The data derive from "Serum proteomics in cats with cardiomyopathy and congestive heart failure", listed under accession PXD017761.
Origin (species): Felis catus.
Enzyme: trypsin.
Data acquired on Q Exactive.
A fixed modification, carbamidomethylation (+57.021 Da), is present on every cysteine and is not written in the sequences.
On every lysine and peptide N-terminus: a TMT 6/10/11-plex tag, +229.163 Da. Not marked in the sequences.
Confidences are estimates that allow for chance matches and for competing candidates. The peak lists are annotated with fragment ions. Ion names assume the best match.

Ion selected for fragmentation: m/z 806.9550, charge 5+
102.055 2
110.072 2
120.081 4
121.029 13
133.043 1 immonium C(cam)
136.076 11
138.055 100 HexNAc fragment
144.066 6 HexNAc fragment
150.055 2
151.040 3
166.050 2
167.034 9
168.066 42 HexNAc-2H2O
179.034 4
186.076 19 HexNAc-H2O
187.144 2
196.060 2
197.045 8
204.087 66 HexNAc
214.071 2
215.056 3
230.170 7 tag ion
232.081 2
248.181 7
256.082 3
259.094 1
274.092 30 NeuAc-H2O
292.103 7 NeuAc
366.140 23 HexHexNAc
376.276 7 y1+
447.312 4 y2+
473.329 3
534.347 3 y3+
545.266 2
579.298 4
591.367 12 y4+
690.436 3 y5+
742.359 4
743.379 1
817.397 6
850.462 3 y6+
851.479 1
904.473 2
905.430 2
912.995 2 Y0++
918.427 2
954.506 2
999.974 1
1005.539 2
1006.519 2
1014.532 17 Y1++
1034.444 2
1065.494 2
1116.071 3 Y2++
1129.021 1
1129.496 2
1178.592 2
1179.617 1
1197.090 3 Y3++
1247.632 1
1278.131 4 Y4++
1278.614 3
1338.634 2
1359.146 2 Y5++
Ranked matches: {"N[Glycan:HexNAc4Hex5NeuAc2]SSLCALCVGSAK picked at isotope +1": 0.90}
Elemental formula: C154[13C]8H271N25[15N]2O85S2
Calculated mass: 4028.7364 Da
Intensity explained: 73%
Bonds covered: 6 of 12
Protein: Serotransferrin (TF, A0ABI7XZV6)
Position in protein: 517-529
Organism: Felis catus
Observed mass: 4029.739 Da (M+1 peak)